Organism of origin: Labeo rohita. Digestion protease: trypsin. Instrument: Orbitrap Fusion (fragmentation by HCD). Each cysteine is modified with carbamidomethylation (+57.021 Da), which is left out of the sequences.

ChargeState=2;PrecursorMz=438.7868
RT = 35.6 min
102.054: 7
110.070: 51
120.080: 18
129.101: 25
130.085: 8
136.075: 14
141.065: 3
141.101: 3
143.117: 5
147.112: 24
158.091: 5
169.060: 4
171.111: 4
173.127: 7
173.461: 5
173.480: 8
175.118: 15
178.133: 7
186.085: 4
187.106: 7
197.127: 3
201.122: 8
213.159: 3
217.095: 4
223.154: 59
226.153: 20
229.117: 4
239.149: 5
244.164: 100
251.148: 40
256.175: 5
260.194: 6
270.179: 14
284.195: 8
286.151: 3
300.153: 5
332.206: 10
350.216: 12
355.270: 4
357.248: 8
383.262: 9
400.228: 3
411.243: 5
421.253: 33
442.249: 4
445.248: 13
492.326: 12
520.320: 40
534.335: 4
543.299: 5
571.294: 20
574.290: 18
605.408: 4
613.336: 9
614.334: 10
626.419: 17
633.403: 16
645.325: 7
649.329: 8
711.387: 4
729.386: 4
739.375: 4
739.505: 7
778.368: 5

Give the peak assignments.
147.112 [y1 +K], 244.164 [y2 +P], 357.248 [y3 +L], 626.419 [y6 +VAV], 739.505 [y7 +I], 251.148 [b2 +HI], 350.216 [b3 +V], 421.253 [b4 +A], 520.320 [b5 +V], 633.403 [b6 +L], 129.101 [y1-18], 130.085 [y1-17], 226.153 [y2-18], 332.206 [b3-18], 223.154 [a2], 492.326 [a5], 605.408 [a6], 143.117 [internal VA-28], 171.111 [internal VA], 213.159 [internal IV], 270.179 [internal VAV], 284.195 [internal IVA], 383.262 [internal IVAV], 110.070 [Imm-H]

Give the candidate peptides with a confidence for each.
- HIVAVLPK (confident, 99%)

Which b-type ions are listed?
b2, b3, b4, b5 and b6.

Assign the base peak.
Ion y2 is the peak at m/z 244.164: the last 2 residues (PK), charge 1+.

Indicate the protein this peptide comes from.
N-acetyl-D-glucosamine kinase (H4Q32_001197, A0ABQ8MJ84), residues 245 to 252.